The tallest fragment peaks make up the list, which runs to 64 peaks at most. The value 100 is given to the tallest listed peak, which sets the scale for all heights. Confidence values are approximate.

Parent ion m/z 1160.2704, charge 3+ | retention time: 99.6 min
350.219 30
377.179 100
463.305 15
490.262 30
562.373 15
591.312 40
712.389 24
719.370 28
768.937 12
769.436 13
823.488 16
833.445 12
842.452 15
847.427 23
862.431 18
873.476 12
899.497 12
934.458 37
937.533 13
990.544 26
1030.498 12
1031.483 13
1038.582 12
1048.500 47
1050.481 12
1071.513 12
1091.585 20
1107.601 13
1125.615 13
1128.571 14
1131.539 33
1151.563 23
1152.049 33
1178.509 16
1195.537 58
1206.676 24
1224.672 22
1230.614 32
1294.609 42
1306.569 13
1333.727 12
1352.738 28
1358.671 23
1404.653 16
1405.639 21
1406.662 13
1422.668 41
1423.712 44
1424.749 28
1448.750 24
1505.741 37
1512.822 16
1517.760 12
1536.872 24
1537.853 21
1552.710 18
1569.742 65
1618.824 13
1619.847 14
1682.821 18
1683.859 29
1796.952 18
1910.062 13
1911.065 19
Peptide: VLHIVNFNTSVQALM(ox)LLFQVM(ox)NSQQTISDR (prob. 0.99)
Chemical formula: C152H248N42O47S2
Calculated monoisotopic mass: 3477.7748 Da
Error: +4.2 ppm
Bond coverage: 24 of 29
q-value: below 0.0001
From protein: CCAAT/enhancer-binding protein zeta (CEBPZ, Q03701)
Organism: Homo sapiens
Neutral mass: 3477.789 Da
Peaks accounted for: 350.22 = b3, 377.18 = y3, 463.31 = b4, 490.26 = y4, 562.37 = b5, 591.31 = y5, 712.39 = b13^2+, 719.37 = y6, 768.94 = b14^2+, 769.44 = b14^2+ iso1, 823.49 = b7, 833.45 = b15-H2O^2+, 842.45 = b15^2+, 847.43 = y7, 934.46 = y8, 937.53 = b8, 1030.50 = y9-H2O, 1031.48 = y9-NH3, 1038.58 = b9, 1048.50 = y9, 1107.60 = b10-H2O, 1125.62 = b10, 1131.54 = y10-CH4SO, 1178.51 = y10-NH3, 1195.54 = y10, 1206.68 = b11-H2O, 1224.67 = b11, 1230.61 = y11-CH4SO, 1294.61 = y11, 1352.74 = b12, 1358.67 = y12-CH4SO, 1404.65 = y12-H2O, 1405.64 = y12-NH3, 1422.67 = y12, 1505.74 = y13-CH4SO, 1536.87 = b14, 1552.71 = y13-NH3, 1569.74 = y13, 1618.82 = y14-CH4SO, 1682.82 = y14, 1796.95 = b16, 1910.06 = b17, 1911.07 = b17 iso1

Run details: Taxon: Homo sapiens. enzyme=trypsin. Spectra were acquired by HCD fragmentation; the instrument was Q Exactive HF.